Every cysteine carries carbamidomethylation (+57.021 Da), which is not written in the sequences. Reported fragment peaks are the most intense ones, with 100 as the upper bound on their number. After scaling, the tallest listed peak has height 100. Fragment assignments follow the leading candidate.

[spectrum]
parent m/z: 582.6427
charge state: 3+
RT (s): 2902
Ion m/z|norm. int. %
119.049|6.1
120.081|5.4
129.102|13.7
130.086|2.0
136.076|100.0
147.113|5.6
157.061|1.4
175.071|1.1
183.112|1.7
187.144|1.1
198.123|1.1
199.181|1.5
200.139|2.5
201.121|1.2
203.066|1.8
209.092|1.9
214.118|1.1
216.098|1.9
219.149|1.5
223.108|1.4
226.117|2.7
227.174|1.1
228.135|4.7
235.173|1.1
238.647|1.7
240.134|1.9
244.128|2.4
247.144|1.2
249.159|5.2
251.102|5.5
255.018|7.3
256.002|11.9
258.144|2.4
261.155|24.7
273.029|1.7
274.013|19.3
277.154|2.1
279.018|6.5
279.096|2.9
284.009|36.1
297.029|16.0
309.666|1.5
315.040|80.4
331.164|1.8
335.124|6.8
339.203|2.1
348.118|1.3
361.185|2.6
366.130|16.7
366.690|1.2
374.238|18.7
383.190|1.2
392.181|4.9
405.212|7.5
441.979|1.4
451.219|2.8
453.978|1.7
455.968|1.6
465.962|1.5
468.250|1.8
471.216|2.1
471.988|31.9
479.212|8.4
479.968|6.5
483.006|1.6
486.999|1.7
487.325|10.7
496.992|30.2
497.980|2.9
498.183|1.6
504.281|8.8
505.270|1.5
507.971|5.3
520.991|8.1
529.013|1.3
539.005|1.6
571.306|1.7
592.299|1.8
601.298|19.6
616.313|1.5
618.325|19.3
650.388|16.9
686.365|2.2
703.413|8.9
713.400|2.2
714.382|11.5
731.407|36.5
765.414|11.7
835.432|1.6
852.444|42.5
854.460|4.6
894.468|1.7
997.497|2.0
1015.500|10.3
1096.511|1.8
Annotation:
y1 +K 147.113
y2 +N 261.155
y3 +L 374.238
y4 +I 487.325
y5 +Y 650.388
y6 +D 765.414
y7 +S 852.444
y8 +Y 1015.500
b2 +KE 258.144
b3 +F 405.212
b4 +V 504.281
b5 +N 618.325
b5^2+ 309.666
b6 +L 731.407
b7 +Y 894.468
y1-H2O 129.102
y1-NH3 130.086
y2-NH3 244.128
y8-H2O 997.497
b2-H2O 240.134
b5-NH3 601.298
b6-H2O 713.400
b6-NH3 714.382
a6 703.413
SD-CO internal 175.071
IL-CO internal 199.181
NL-CO internal 200.139
SD internal 203.066
VN internal 214.118
FV-CO internal 219.149
YS-CO internal 223.108
IL internal 227.174
NL internal 228.135
FV internal 247.144
LY-CO internal 249.159
YS internal 251.102
LY internal 277.154
DY internal 279.096
YSD-H2O internal 348.118
FVN internal 361.185
YSD internal 366.130
DYI internal 392.181
LYSD internal 479.212
Imm-F 120.081
Imm-Y 136.076
Sequences that fit: {"KEFVNLYSDYILNK": "99%"}
Molecular formula: C82H124N18O24 | Theoretical neutral mass: 1744.9036 Da | Mass error: +1.5 ppm | Cleavages seen: 12 of 13 | Protein: Ubiquitin-protein ligase E3A (UBE3A, Q05086) | Protein positions: 711-724 | Organism: Homo sapiens | Neutral mass: 1744.906 Da

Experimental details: The sample was obtained from Homo sapiens. Enzymatic digestion was performed using trypsin. Fragment ions were generated by HCD.